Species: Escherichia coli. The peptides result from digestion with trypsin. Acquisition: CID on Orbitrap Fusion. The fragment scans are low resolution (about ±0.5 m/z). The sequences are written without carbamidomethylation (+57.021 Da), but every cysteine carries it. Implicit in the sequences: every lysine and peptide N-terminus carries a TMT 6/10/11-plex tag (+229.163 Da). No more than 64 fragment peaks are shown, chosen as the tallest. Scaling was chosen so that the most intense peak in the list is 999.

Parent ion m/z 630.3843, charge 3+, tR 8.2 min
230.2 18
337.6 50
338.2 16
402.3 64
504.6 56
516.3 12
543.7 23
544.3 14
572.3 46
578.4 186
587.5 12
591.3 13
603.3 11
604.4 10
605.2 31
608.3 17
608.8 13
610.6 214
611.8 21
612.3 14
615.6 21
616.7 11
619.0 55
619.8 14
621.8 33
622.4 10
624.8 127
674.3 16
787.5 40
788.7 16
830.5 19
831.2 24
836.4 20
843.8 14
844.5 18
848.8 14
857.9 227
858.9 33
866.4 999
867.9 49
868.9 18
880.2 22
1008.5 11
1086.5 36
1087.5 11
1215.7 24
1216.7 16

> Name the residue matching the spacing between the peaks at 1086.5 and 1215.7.
The spacing comes out at 129.2. That corresponds to glutamate (E), residue mass 129.0.

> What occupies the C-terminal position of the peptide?
Residue: arginine (R).

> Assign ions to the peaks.
337.6 y4²⁺
402.3 y5²⁺
543.7 b5²⁺
624.8 parent-H2O³⁺
857.9 b9²⁺
1086.5 b5
1087.5 b5 M+1
1215.7 b6
1216.7 b6 M+1

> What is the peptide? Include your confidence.
KQQNEEAAKR [very strong]

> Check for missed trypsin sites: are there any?
The count is 2, after K1 and K9.